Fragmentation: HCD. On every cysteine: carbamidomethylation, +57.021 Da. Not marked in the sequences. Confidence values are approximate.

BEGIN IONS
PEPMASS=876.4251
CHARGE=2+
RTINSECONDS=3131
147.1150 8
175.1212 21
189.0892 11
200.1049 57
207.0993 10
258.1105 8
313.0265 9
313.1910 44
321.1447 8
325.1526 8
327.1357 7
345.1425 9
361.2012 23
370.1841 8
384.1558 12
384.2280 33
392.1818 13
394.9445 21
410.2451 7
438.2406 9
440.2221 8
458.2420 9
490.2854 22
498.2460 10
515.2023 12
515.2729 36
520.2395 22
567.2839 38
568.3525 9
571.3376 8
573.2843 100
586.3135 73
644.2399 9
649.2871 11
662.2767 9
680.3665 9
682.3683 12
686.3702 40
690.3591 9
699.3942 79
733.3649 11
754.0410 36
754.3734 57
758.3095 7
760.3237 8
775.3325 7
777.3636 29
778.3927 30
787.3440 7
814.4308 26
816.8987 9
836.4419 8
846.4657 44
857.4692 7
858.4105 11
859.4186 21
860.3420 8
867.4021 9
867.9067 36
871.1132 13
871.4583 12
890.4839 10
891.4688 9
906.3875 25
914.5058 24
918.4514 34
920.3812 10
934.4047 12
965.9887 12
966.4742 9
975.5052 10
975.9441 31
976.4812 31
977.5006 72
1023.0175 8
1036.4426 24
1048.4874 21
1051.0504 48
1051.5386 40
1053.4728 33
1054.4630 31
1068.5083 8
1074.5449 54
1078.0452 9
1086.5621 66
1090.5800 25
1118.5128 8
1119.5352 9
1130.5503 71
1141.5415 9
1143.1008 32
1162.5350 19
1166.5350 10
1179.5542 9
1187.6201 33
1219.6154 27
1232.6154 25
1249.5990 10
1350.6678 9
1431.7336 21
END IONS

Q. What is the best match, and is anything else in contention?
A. AQLAMALFEQEQANST
Estimated confidence: confident
Runners-up: n/a

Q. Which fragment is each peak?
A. 207.0993 y2 | 321.1447 y3 | 392.1818 y4 | 520.2395 y5 | 649.2871 y6 | 906.3875 y8 | 1053.4728 y9 | 1166.5350 y10 | 200.1049 b2 | 313.1910 b3 | 384.2280 b4 | 515.2729 b5 | 586.3135 b6 | 699.3942 b7 | 846.4657 b8 | 975.5052 b9 | 1232.6154 b11 | 189.0892 y2-H2O | 760.3237 y7-NH3 | 1036.4426 y9-NH3 | 498.2460 b5-NH3 | 682.3683 b7-NH3 | 867.9067 prec-NH3^2+

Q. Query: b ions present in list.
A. b2, b3, b4, b5, b6, b7, b8, b9 and b11.